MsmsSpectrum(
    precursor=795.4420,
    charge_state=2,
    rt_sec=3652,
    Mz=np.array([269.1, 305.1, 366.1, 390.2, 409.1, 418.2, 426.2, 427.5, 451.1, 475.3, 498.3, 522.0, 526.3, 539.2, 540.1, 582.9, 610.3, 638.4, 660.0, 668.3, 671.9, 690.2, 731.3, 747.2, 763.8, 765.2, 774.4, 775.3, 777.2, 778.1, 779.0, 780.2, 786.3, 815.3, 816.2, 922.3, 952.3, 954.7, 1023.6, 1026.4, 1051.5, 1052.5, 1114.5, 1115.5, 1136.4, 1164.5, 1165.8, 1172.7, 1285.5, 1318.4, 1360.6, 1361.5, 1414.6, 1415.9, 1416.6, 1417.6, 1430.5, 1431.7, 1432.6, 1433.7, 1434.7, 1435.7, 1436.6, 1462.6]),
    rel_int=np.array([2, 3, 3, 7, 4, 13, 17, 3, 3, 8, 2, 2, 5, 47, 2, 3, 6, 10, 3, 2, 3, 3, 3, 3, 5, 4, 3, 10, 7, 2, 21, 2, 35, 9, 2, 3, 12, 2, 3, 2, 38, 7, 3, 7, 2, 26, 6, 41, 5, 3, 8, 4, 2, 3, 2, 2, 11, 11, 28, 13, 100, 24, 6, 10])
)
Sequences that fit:
1. [TMTpro]-LGYHFELPGPR	99%
Mods: a TMTpro tag on the N-terminus
Bonds covered: 7 of 10
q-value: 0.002
Protein match: Leiomodin-2 (LMOD2, Q6P5Q4)
Protein positions: 331-341
Organism: Homo sapiens
Marked peaks: a1 390.2 | y4-NH3 409.1 | b1 418.2 | y4 426.2 | b2 475.3 | y5 539.2 | y5 13C 540.1 | a3 610.3 | b3 638.4 | y6 668.3 | b4 775.3 | prec-H2O++ 786.3 | y7 815.3 | y7 13C 816.2 | b5 922.3 | y8 952.3 | b6 1051.5 | b6 13C 1052.5 | y9 1115.5 | b7 1164.5 | y10 1172.7

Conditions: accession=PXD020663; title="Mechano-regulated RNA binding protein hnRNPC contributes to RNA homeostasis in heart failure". Sample: Homo sapiens. FASP tryptic digestion, TMTpro 16-plex or TMT 10-plex labelling, basic reversed-phase prefractionation into 10 concatenated fractions, nanoLC on C18 Orbitrap Fusion Lumos, data-dependent SPS-MS3 reporter quantitation. The enzyme used for digestion was trypsin. Peptides were fragmented with CID and the spectra were recorded on Orbitrap Fusion Lumos. Fragment masses are of low resolution, good to about 0.5 m/z.